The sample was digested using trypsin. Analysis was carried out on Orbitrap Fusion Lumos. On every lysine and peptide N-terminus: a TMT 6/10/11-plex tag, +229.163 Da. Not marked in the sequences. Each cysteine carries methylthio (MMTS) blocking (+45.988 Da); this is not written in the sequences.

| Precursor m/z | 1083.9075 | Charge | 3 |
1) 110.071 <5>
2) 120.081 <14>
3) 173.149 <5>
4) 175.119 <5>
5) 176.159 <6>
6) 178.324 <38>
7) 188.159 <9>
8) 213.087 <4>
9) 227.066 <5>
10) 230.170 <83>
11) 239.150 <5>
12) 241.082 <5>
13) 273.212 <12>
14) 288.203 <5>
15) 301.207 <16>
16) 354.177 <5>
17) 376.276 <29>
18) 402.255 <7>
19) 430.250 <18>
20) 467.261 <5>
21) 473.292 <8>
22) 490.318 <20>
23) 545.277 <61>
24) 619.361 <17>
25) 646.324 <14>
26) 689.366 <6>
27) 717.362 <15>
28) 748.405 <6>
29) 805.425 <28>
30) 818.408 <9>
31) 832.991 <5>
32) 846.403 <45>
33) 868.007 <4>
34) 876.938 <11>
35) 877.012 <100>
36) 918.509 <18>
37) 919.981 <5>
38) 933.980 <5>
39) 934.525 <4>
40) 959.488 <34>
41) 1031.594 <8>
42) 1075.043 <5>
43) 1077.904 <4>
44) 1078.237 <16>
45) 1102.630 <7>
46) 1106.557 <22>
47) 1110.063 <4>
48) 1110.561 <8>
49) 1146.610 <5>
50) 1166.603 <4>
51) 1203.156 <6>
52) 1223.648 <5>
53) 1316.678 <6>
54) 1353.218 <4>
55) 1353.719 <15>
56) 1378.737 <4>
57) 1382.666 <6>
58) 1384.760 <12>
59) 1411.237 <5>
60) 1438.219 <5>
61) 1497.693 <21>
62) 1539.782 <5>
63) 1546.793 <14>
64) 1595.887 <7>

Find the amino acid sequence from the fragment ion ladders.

The neutral mass is 3248.701 Da for the 3+ precursor at m/z 1083.9075.

y series, read from the C-terminus, beginning at water plus a proton (19.018):
y1 376.276: +357.258 = K(+229.16)
y2 490.318: +114.042 = N
y3 619.361: +129.043 = E
y4 748.405: +129.044 = E
y5 805.425: +57.020 = G
y6 918.509: +113.084 = L/I
y7 1031.594: +113.085 = L/I
y8 1102.630: +71.036 = A
y(n) 1384.760: +282.130 = an unread stretch
Gap from the last y ion to MH+: 1864.95 = an unread stretch

b series read N-terminus first; origin at a proton (1.007):
b1 301.207: +300.200 = A with the terminal +229.16
b2 430.250: +129.043 = perhaps E
b3 545.277: +115.027 = D
b4 646.324: +101.047 = T
b5 717.362: +71.038 = A
b6 846.403: +129.041 = E
b7 959.488: +113.085 = L/I
b8 1106.557: +147.069 = F
b10 1382.666: +276.109 = a gap that could be E + F
b11 1497.693: +115.027 = D

b 1497.693 plus y 1384.760 differs from the neutral mass plus two protons by 368.26 = an unread stretch

From these steps alone: A<gap 129.043>DTAELF<gap 276.109>D<gap 368.26><gap 282.130>ALLGEENK. I and L are not distinguished.

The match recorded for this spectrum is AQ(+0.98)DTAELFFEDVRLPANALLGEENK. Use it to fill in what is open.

129.043: Q(+0.98), 129.043 by calculation
276.109: FE, 276.111 by calculation
368.26: VRL, 368.254 by calculation
282.130: PAN, 282.133 by calculation
Total: 3248.697 Da calculated, 3248.701 Da from the precursor.

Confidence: 0.99
Identified fragments:
- immonium F, 120.081
- tag ion, 230.170
- a1, 273.212
- b1, 301.207
- int. PANA, 354.177
- y1, 376.276
- a2, 402.255
- b2, 430.250
- int. PANAL, 467.261
- y2-NH3, 473.292
- y2, 490.318
- b3, 545.277
- y3, 619.361
- b4, 646.324
- a5, 689.366
- b5, 717.362
- y4, 748.405
- y5, 805.425
- a6, 818.408
- b6, 846.403
- y14-H2O²⁺, 868.007
- b13²⁺, 876.938
- y14²⁺, 877.012
- y6, 918.509
- y15²⁺, 934.525
- b7, 959.488
- y7, 1031.594
- parent-H2O³⁺, 1077.904
- parent-NH3³⁺, 1078.237
- y8, 1102.630
- b8, 1106.557
- b18²⁺, 1110.063
- b18²⁺ isotope, 1110.561
- b19²⁺, 1166.603
- y22²⁺, 1353.218
- b10, 1382.666
- y11, 1384.760
- b11, 1497.693